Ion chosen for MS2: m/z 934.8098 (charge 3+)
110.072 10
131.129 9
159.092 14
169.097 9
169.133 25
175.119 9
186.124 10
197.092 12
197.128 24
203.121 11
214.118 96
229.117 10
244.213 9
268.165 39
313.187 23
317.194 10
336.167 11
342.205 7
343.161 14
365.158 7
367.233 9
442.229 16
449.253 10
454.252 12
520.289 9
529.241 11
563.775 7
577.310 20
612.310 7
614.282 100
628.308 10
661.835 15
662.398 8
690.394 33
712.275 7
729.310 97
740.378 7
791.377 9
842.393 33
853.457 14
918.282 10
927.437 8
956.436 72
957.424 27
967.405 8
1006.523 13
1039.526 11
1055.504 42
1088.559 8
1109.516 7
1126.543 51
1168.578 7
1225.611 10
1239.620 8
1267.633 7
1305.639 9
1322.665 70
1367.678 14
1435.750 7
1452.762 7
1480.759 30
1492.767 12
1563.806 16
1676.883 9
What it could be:
- VNVEWYPTHIAGLPVAVNIN[Deamidated]C[Carbamidomethyl]HAAR - very high
Modified residues: deamidation on N20 and carbamidomethylation on C21
Elemental formula: C126H192N36O35S
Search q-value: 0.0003
Observed mass: 2801.408 Da
Fragment annotation:
m/z 175.119: y1 +R
m/z 317.194: y3 +AA
m/z 454.252: y4 +H
m/z 614.282: y5 +C[Carbamidomethyl]
m/z 729.310: y6 +N[Deamidated]
m/z 365.158: y6++
m/z 842.393: y7 +I
m/z 956.436: y8 +N
m/z 1055.504: y9 +V
m/z 1225.611: y11 +VA
m/z 1322.665: y12 +P
m/z 661.835: y12++
m/z 1435.750: y13 +L
m/z 1492.767: y14 +G
m/z 1563.806: y15 +A
m/z 1006.523: y19++
m/z 214.118: b2 +VN
m/z 313.187: b3 +V
m/z 442.229: b4 +E
m/z 628.308: b5 +W
m/z 791.377: b6 +Y
m/z 563.775: b9++ +PTH
m/z 1239.620: b10 +I
m/z 1367.678: b12 +AG
m/z 1480.759: b13 +L
m/z 1676.883: b15 +PV
m/z 1305.639: y12-NH3
m/z 197.092: b2-NH3
m/z 186.124: a2
m/z 1452.762: a13
m/z 169.133: internal PV-CO
m/z 197.128: internal PV
m/z 229.117: internal VE
m/z 268.165: internal GLP
m/z 336.167: internal PTH
m/z 343.161: internal NVE
m/z 367.233: internal GLPV
m/z 449.253: internal PTHI
m/z 520.289: internal PTHIA
m/z 529.241: internal NVEW
m/z 577.310: internal PTHIAG
m/z 110.072: imm. H
m/z 159.092: imm. W

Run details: Sample organism: Helicobacter cinaedi CCUG 18818 = ATCC BAA-847. Sample details: strain: ATCC BAA-847. The protein sample was treated with trypsin for digestion. MS instrument: Q Exactive HF.